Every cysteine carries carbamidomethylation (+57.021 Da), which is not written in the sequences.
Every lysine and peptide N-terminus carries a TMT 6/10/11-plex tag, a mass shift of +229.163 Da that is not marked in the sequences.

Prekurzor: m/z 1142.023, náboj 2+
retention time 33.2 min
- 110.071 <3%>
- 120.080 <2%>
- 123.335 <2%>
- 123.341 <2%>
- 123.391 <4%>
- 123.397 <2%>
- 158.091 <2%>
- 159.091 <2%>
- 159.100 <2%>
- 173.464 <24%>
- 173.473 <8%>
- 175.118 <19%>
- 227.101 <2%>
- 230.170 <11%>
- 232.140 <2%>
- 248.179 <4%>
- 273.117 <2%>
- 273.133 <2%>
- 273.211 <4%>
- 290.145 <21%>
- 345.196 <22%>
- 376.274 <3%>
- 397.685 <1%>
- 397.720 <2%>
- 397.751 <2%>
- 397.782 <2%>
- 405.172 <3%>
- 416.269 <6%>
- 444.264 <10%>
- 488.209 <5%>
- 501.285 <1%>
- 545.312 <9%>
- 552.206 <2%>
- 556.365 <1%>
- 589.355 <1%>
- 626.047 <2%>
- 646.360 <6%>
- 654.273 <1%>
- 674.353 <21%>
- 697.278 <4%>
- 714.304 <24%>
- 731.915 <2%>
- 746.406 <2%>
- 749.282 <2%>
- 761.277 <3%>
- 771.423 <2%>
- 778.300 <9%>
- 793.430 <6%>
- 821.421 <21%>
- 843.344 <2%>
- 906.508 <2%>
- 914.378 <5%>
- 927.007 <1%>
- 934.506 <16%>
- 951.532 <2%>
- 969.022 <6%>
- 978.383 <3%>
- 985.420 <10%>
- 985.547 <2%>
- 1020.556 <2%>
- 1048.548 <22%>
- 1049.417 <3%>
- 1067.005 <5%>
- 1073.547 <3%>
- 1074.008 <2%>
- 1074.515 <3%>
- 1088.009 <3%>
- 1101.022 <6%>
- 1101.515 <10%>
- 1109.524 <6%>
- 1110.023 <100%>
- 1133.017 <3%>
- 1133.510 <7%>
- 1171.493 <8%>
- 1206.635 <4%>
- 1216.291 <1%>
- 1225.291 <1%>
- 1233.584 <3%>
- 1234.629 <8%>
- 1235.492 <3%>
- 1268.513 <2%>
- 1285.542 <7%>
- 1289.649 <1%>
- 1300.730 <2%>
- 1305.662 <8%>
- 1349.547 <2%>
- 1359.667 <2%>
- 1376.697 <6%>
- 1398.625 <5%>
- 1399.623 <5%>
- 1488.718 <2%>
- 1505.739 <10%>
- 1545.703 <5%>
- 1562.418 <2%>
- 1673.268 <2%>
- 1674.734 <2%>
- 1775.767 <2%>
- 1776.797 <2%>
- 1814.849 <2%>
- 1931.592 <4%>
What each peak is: 175.118 [y(1)] | 290.145 [y(2)] | 405.172 [y(3)] | 552.206 [y(4)] | 778.300 [y(6)] | 978.383 [y(8)] | 1049.417 [y(9)] | 1235.492 [y(10)] | 1349.547 [y(11)] | 345.196 [b(1)] | 444.264 [b(2)] | 545.312 [b(3)] | 674.353 [b(4)] | 821.421 [b(5)] | 934.506 [b(6)] | 1048.548 [b(7)] | 1234.629 [b(8)] | 1305.662 [b(9)] | 1376.697 [b(10)] | 1505.739 [b(11)] | 158.091 [y(1)-NH3] | 273.117 [y(2)-NH3] | 488.209 [y(4)-CH4SO] | 714.304 [y(6)-CH4SO] | 761.277 [y(6)-NH3] | 843.344 [y(7)-CH4SO] | 914.378 [y(8)-CH4SO] | 985.420 [y(9)-CH4SO] | 1171.493 [y(10)-CH4SO] | 1285.542 [y(11)-CH4SO] | 1398.625 [y(12)-CH4SO] | 1674.734 [y(14)-CH4SO] | 1359.667 [b(10)-NH3] | 1488.718 [b(11)-NH3] | 416.269 [a(2)] | 646.360 [a(4)] | 793.430 [a(5)] | 906.508 [a(6)] | 1020.556 [a(7)] | 1206.635 [a(8)] | 1110.023 [precursor-CH4SO^2] | 1133.017 [precursor-H2O^2] | 1133.510 [precursor-NH3^2] | 227.101 [int(EP)] | 120.080 [imm(F)] | 159.091 [imm(W)] | 230.170 [cleaved tag] | 1399.623 [y(12)-CH4SO isotope]
Interpretation: DVTEFLNWAAEPEM[Oxidation]DDR (99%)
Modifications: oxidation on M14
Molecular formula: C96[13C]4H148N23[15N]O35S
Calculated mass: 2282.0364 Da
Matched intensity: 74%
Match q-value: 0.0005

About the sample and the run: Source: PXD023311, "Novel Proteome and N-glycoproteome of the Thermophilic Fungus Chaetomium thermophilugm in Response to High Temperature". Derived from Thermochaetoides thermophila. Sample conditions: strain: CGMCC 3.17990; material: mycelium; medium: CCM medium; time: 3 days growth; temperature: 30, 50 and 55 °C mixed in one TMT set; fraction: 5. Protease used: trypsin. Measured on Q Exactive Plus (HCD).